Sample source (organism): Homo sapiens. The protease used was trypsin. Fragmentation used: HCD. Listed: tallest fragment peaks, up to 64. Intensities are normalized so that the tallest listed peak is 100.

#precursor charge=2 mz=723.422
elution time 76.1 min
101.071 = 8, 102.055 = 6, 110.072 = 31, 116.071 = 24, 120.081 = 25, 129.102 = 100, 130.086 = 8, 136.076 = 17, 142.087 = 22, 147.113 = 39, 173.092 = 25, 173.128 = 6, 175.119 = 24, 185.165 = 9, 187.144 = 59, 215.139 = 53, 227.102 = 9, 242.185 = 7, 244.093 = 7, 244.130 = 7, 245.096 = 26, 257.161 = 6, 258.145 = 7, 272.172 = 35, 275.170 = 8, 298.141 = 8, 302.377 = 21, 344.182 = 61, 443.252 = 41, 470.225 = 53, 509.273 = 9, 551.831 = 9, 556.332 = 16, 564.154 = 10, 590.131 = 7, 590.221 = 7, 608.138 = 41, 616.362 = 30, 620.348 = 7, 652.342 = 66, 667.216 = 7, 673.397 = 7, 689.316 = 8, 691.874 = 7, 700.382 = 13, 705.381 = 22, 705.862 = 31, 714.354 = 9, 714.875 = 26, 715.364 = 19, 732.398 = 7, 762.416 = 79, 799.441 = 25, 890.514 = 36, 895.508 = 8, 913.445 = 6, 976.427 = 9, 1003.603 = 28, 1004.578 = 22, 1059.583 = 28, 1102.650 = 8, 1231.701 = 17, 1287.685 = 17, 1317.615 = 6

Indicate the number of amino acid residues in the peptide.
Peptide length = 13 residues.

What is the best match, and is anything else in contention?
TLEVLKGPVSFQK
Est. probability: 0.99

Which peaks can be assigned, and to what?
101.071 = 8 immonium Q, 102.055 = 6 immonium E, 110.072 = 31 ?, 116.071 = 24 ?, 120.081 = 25 immonium F, 129.102 = 100 y1-H2O, 130.086 = 8 y1-NH3, 136.076 = 17 ?, 142.087 = 22 ?, 147.113 = 39 y1, 173.092 = 25 ?, 173.128 = 6 ?, 175.119 = 24 ?, 185.165 = 9 ?, 187.144 = 59 a2, 215.139 = 53 b2, 227.102 = 9 ?, 242.185 = 7 ?, 244.093 = 7 ?, 244.130 = 7 ?, 245.096 = 26 ?, 257.161 = 6 y2-H2O, 258.145 = 7 y2-NH3, 272.172 = 35 ?, 275.170 = 8 y2, 298.141 = 8 ?, 302.377 = 21 ?, 344.182 = 61 b3, 443.252 = 41 b4, 470.225 = 53 ?, 509.273 = 9 y4, 551.831 = 9 y10++, 556.332 = 16 b5, 564.154 = 10 ?, 590.131 = 7 ?, 590.221 = 7 ?, 608.138 = 41 ?, 616.362 = 30 y11++, 620.348 = 7 ?, 652.342 = 66 ?, 667.216 = 7 ?, 673.397 = 7 ?, 689.316 = 8 ?, 691.874 = 7 ?, 700.382 = 13 ?, 705.381 = 22 y6, 705.862 = 31 ?, 714.354 = 9 ?, 714.875 = 26 ?, 715.364 = 19 ?, 732.398 = 7 ?, 762.416 = 79 y7, 799.441 = 25 ?, 890.514 = 36 y8, 895.508 = 8 ?, 913.445 = 6 ?, 976.427 = 9 ?, 1003.603 = 28 y9, 1004.578 = 22 ?, 1059.583 = 28 ?, 1102.650 = 8 y10, 1231.701 = 17 y11, 1287.685 = 17 ?, 1317.615 = 6 ?